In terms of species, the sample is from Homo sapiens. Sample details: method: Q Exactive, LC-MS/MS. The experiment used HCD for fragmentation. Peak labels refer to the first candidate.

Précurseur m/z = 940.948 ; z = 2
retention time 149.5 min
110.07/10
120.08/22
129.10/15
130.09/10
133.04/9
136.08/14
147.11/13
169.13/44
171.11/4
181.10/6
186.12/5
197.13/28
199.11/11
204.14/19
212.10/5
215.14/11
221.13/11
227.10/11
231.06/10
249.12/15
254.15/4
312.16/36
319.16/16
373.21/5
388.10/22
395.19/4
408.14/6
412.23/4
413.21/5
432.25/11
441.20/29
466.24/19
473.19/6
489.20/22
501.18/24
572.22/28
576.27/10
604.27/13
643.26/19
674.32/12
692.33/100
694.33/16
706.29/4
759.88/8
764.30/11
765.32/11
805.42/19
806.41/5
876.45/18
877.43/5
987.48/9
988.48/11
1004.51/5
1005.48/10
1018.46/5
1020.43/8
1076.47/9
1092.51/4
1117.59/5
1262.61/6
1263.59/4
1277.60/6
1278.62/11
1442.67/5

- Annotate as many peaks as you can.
  y1+ +K at 147.11; y2+ +G at 204.14; y3+ +D at 319.16; y4+ +F at 466.24; y6+ +PE at 692.33; y7+ +L at 805.42; y8+ +A at 876.45; y9+ +Q at 1004.51; y10+ +I at 1117.59; b2+ +PV at 197.13; b3+ +D at 312.16; b4+ +E at 441.20; b5+ +Y at 604.27; b6+ +C(+57.02) at 764.30; b9+ +IQA at 1076.47; y1-H2O+ at 129.10; y1-NH3+ at 130.09; y2-H2O+ at 186.12; y6-H2O+ at 674.32; y9-NH3+ at 987.48; a2+ at 169.13; a4+ at 413.21; a5+ at 576.27; internal PE-CO at 199.11; internal PE at 227.10; internal DEY at 408.14; internal PEFD at 489.20; imm. F at 120.08; imm. C(cam) at 133.04; imm. Y at 136.08

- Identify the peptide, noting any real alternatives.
  * PVDEYC(+57.02)IQALPEFDGK (confidence 99%)

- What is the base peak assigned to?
  The identity of the m/z 692.33 peak is y6+: the last 6 residues (PEFDGK), charge 1+.